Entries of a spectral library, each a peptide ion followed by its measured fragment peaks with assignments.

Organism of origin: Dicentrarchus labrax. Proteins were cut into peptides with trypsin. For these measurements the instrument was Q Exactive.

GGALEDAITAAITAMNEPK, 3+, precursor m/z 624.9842
129.102 168 y(1)-H2O
130.086 104 y(1)-NH3
141.066 121
141.102 87
145.097 149 int(TA-CO)
147.113 140 y(1)
156.102 85
157.134 140 int(AL-CO)
159.092 80
173.092 159 int(TA)
183.113 76
185.129 77 int(AL)
186.087 315 b(3)
197.128 85 int(IT-H2O)
201.123 1000
204.134 110
215.139 92 int(IT)
226.155 104 y(2)-H2O
229.118 95
244.093 111 int(NE)
244.129 100 y(4)^2
244.165 602 y(2)
268.166 108
271.176 154 a(4)
299.171 100 b(4)
316.114 104 int(EDA)
355.197 193 y(3)-H2O
383.192 74
428.214 75 b(5)
458.681 80
487.251 176 y(4)
512.234 75
547.218 127
564.791 73 y(11)-H2O^2
614.278 129 b(7)
618.291 463 y(5)
618.359 74
658.304 75
689.328 537 y(6)
693.825 112
722.351 80
727.361 80 b(8)
748.849 94
749.343 190
757.867 202
763.851 75
768.350 80
790.376 979 y(7)
810.396 92 b(9)-H2O
812.896 113
813.392 194
820.897 75
821.900 144
822.402 181
828.409 72 b(9)
828.497 103
866.444 78
881.435 86 b(10)-H2O
899.444 77 b(10)
903.461 245 y(8)
970.487 79 b(11)
974.497 182 y(9)
1045.534 100 y(10)
1146.580 144 y(11)
How sure: secure, 99%